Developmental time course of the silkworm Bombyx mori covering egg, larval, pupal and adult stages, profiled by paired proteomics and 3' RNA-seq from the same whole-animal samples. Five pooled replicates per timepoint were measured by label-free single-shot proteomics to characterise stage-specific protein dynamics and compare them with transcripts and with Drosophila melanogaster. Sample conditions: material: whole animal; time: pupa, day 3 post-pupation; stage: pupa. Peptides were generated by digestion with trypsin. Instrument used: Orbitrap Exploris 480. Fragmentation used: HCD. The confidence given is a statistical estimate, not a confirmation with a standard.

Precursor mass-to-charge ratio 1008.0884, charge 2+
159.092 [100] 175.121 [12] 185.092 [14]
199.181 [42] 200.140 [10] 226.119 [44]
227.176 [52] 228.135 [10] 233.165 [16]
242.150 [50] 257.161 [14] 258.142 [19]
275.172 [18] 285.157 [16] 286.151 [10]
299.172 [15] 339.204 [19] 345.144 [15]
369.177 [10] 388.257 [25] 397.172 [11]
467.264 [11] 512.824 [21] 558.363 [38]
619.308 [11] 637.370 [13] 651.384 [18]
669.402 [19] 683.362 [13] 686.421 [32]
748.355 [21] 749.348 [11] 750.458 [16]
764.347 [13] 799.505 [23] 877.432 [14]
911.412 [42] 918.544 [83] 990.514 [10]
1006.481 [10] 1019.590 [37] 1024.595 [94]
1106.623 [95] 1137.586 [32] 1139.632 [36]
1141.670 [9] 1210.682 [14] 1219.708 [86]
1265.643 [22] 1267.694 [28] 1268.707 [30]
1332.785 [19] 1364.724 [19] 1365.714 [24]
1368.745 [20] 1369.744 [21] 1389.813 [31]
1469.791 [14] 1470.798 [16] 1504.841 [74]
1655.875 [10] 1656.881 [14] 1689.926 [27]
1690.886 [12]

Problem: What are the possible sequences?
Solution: LIVGQN(+0.98)GILSTPAVSYIIR, probability 90%

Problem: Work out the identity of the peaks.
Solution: 175.121 y1, 651.384 y5, 750.458 y6, 918.544 y8, 1019.590 y9, 1106.623 y10, 1219.708 y11, 1332.785 y12, 1389.813 y13, 1504.841 y14, 1689.926 y16, 227.176 b2, 199.181 a2, 285.157 int(VGQ)

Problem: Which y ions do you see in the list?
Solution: y1, y5, y6, y8, y9, y10, y11, y12, y13, y14 and y16.